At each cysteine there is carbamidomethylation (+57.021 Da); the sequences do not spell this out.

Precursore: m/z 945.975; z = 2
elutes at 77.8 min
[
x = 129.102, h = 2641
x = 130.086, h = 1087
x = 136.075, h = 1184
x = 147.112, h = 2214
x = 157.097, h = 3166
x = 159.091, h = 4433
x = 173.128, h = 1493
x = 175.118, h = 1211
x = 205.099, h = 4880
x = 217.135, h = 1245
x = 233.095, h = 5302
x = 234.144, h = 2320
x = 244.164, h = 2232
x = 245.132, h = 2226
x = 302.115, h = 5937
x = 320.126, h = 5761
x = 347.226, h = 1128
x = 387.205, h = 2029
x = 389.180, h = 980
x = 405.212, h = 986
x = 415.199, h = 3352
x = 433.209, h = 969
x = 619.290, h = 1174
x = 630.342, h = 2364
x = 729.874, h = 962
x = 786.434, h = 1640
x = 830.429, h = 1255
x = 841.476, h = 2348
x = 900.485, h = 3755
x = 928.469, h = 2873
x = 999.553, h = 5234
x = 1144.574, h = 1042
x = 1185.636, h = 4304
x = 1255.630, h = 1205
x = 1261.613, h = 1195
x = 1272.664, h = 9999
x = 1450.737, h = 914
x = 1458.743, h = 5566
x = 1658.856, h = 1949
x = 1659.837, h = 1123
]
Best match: TMSLWSWVNRPGELSK, secure
Elemental formula: C85H131N23O24S; Calculated mass: 1889.9458 Da; Cleavages seen: 11 of 15; Measured neutral mass: 1889.935 Da; Order not shown by the fragments: T1-M2, N9-R10, P11-E13
Explained peaks: 129.102 y1-18, 130.086 y1-17, 147.112 y1, 159.091 imm(W), 205.099 a2, 233.095 b2, 234.144 y2, 302.115 b3-18, 320.126 b3, 347.226 y3, 405.212 a4, 415.199 b4-18, 433.209 b4, 619.290 b5, 630.342 y6, 729.874 y12^2, 900.485 y8, 999.553 y9, 1185.636 y10, 1255.630 y11-17, 1261.613 b10, 1272.664 y11, 1458.743 y12, 1658.856 y14

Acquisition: The sample was taken from Mus musculus. Digestion of the proteins employed trypsin. Acquired on Q Exactive HF with HCD.